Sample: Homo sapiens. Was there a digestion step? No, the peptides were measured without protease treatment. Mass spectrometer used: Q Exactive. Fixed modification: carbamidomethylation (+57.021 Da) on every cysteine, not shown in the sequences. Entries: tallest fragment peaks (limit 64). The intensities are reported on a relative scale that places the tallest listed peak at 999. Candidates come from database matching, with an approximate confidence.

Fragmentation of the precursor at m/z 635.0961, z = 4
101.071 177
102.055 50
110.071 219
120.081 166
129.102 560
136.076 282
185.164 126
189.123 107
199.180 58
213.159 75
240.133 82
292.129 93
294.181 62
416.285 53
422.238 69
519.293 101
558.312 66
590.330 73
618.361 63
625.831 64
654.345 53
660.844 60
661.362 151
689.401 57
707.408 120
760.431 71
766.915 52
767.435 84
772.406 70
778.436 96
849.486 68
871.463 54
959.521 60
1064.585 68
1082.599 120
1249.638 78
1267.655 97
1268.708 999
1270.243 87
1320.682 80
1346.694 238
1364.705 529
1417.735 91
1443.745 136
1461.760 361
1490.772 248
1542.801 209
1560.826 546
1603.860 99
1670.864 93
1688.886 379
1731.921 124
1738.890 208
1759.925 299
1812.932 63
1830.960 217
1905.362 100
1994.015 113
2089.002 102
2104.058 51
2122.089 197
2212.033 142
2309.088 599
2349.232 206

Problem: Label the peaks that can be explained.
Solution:
* 189.123 = y2
* 416.285 = y4
* 707.408 = y6
* 778.436 = y7
* 849.486 = y8
* 213.159 = b2
* 558.312 = b5
* 1267.655 = b11
* 1364.705 = b12
* 1461.760 = b13
* 1560.826 = b14
* 1688.886 = b15
* 1759.925 = b16
* 1830.960 = b17
* 1994.015 = b18
* 2122.089 = b19
* 2349.232 = b21
* 1249.638 = b11-H2O
* 1346.694 = b12-H2O
* 1443.745 = b13-H2O
* 772.406 = b14-NH3²⁺
* 1670.864 = b15-H2O
* 871.463 = b16-H2O²⁺
* 2104.058 = b19-H2O
* 185.164 = a2
* 1731.921 = a16
* 292.129 = int. YQ
* 294.181 = int. PPV
* 422.238 = int. PPVQ
* 519.293 = int. YQKV
* 101.071 = imm Q
* 102.055 = imm E
* 110.071 = imm H
* 120.081 = imm F
* 136.076 = imm Y

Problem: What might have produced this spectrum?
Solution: VLAHHFGKEFTPPVQAAYQKVVA - 0.99

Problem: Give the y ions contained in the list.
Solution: y2, y4, y6, y7 and y8.

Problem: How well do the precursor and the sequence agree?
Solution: m/z calculated: 635.0970. Resulting error: -1.5 ppm.

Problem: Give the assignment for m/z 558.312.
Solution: The signal at m/z 558.312 corresponds to b5, namely the first 5 residues (VLAHH), charge 1+.

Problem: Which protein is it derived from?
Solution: Hemoglobin subunit beta (HBB, P68871), residues 114 to 136.